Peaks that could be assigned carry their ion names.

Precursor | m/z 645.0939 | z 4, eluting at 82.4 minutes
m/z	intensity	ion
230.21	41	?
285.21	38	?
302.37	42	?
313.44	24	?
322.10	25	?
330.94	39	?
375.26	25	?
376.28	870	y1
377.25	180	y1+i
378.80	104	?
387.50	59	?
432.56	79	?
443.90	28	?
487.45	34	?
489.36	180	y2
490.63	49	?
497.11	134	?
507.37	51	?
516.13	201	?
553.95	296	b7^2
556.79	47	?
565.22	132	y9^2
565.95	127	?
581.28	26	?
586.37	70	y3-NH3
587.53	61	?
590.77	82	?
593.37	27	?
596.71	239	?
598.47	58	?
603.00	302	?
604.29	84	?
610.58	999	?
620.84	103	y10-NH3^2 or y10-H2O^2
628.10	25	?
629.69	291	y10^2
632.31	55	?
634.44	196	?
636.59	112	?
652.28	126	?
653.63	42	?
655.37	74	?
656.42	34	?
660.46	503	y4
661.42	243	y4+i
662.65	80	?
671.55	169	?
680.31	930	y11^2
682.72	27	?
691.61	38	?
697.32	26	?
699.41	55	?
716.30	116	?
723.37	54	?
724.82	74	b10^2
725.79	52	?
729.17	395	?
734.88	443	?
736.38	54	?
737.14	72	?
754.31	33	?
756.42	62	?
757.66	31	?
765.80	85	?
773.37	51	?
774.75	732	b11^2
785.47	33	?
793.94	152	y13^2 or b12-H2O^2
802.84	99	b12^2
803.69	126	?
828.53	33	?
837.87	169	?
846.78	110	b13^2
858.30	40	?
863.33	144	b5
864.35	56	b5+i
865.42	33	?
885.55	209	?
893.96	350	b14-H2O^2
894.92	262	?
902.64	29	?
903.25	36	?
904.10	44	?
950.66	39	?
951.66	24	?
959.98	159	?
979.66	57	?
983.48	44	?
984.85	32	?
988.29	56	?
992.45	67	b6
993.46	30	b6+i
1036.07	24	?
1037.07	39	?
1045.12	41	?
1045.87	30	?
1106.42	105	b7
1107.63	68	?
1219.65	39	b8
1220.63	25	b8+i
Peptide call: [TMT6plex]-EDEMEENLTQVGSILGNLK[TMT6plex] (confident, 99%)
Mods: a TMT 6/10/11-plex tag on the N-terminus and a TMT 6/10/11-plex tag on K19 | Share of listed intensity explained: 45% | Cleavages seen: 12 of 18 | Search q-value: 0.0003 | From protein: Synaptosomal-associated protein 23 (SNAP23, O00161) | Protein positions: 149-167 | Species: Homo sapiens | Order not shown by the fragments: E1-E5, G16-N17

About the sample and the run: Sample organism: Homo sapiens. Sample details: material: cells (streptavidin-enriched proximity-labeled proteins); genotype: doxycycline-inducible AT1R-APEX overexpression; extract: biotin-streptavidin enrichment; method: TMT multiplexed labeling, Orbitrap. The proteins had been digested by trypsin. Fragmented by CID. Fragment masses are of low resolution, good to about 0.5 m/z.